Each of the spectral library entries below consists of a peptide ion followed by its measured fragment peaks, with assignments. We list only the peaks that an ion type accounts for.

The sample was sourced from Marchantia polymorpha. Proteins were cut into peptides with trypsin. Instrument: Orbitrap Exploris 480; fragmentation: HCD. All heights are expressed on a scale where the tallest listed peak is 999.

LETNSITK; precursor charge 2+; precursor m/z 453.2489
792.409 → 525 "y7"
774.398 → 254 "y7-H2O"
663.366 → 975 "y6"
645.356 → 62 "y6-H2O"
562.318 → 118 "y5"
527.244 → 56 "b5-H2O"
448.276 → 178 "y4"
444.243 → 51 "p-H2O(2+)"
432.173 → 53 "internal-ETNS"
416.214 → 48 "internal-TNSI"
361.244 → 104 "y3"
303.129 → 209 "internal-TNS"
285.119 → 170 "internal-TNS-H2O"
248.160 → 380 "y2"
243.134 → 302 "b2"
230.149 → 95 "y2-H2O"
216.098 → 140 "internal-TN"
215.139 → 999 "a2"
147.113 → 165 "y1"
130.086 → 92 "y1-NH3"
129.102 → 149 "y1-H2O"
Probability: 99%

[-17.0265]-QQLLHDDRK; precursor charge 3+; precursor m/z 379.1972
670.324 → 237 "y5"
533.264 → 442 "y4"
504.266 → 325 "y8-NH3(2+)"
418.240 → 189 "y3"
392.208 → 258 "y6(2+)"
335.666 → 962 "y5(2+)"
326.661 → 146 "y5-H2O(2+)"
240.097 → 214 "b2"
147.113 → 602 "y1"
130.086 → 461 "y1-NH3"
129.102 → 999 "y1-H2O"
Probability: 90%

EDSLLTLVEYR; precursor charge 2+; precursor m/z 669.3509
1093.626 → 153 "y9"
1006.592 → 111 "y8"
893.508 → 640 "y7"
875.497 → 71 "y7-H2O"
780.424 → 999 "y6"
679.377 → 327 "y5"
566.293 → 269 "y4"
467.222 → 101 "y3"
445.193 → 50 "b4"
427.181 → 146 "b4-H2O"
338.182 → 288 "y2"
332.108 → 228 "b3"
321.155 → 60 "y2-NH3"
314.098 → 312 "b3-H2O"
245.076 → 137 "b2"
227.066 → 105 "b2-H2O"
217.082 → 50 "a2"
215.139 → 86 "internal-LT"
201.123 → 78 "internal-SL"
187.144 → 58 "internal-LT-CO"
175.119 → 147 "y1"
173.128 → 95 "internal-SL-CO"
158.092 → 40 "y1-NH3"
136.075 → 44 "imm(Y)"
Probability: 99%

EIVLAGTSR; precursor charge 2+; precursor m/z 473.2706
703.408 → 750 "y7"
604.340 → 839 "y6"
587.313 → 37 "y6-NH3"
491.256 → 984 "y5"
420.220 → 509 "y4"
403.193 → 42 "y4-NH3"
402.210 → 26 "y4-H2O"
363.197 → 25 "y3"
342.201 → 104 "b3"
324.191 → 159 "b3-H2O"
302.675 → 26 "y6(2+)"
245.124 → 53 "y2-NH3"
243.134 → 443 "b2"
225.123 → 107 "b2-H2O"
215.139 → 999 "a2"
213.159 → 118 "internal-IV"
185.165 → 173 "internal-IV-CO"
185.128 → 61 "internal-LA"
175.119 → 186 "y1"
158.092 → 57 "y1-NH3"
157.134 → 32 "internal-LA-CO"
129.066 → 67 "internal-AG"
Probability: 99%